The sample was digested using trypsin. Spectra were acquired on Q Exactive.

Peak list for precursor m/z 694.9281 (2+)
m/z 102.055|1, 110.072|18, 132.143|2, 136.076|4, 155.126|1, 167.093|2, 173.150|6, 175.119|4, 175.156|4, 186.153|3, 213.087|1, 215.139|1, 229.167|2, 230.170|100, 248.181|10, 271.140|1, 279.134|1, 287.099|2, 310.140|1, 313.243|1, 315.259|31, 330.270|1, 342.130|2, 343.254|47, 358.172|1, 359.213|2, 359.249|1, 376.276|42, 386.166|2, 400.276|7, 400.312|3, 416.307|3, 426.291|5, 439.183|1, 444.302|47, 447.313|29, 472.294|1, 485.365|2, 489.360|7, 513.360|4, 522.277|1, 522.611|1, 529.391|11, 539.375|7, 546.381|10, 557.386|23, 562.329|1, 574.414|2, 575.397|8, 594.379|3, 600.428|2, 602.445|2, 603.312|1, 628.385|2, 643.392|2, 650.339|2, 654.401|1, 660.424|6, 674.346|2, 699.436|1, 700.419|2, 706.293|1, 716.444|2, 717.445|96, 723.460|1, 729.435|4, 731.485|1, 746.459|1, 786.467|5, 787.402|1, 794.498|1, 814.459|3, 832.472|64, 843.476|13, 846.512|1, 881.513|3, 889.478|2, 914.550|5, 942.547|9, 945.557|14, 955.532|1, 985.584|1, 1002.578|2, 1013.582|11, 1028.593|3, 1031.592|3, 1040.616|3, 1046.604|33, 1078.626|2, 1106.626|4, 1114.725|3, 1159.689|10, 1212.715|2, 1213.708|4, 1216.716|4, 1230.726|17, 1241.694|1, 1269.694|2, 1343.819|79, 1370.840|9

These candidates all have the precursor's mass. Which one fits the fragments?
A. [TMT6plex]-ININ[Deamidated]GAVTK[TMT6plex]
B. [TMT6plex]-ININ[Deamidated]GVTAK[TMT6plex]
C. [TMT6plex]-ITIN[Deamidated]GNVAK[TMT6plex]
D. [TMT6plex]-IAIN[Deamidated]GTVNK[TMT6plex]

[TMT6plex]-ITIN[Deamidated]GNVAK[TMT6plex], choice C. Per candidate, the matched b and y ions number 4 for A, 6 for B, 15 for C and 5 for D.

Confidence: near certain, 99%
Fragment assignments:
* 376.276 = y1
* 447.313 = y2
* 546.381 = y3
* 660.424 = y4
* 717.445 = y5
* 832.472 = y6
* 945.557 = y7
* 1046.604 = y8
* 343.254 = b1
* 444.302 = b2
* 557.386 = b3
* 729.435 = b5
* 843.476 = b6
* 942.547 = b7
* 1013.582 = b8
* 359.249 = y1-NH3
* 643.392 = y4-NH3
* 700.419 = y5-NH3
* 1028.593 = y8-H2O
* 426.291 = b2-H2O
* 539.375 = b3-H2O
* 654.401 = b4-H2O
* 315.259 = a1
* 416.307 = a2
* 529.391 = a3
* 914.550 = a7
* 985.584 = a8
* 215.139 = internal-TI
* 271.140 = internal-GNV
* 287.099 = internal-N[Deamidated]GN
* 386.166 = internal-N[Deamidated]GNV
* 230.170 = whole tag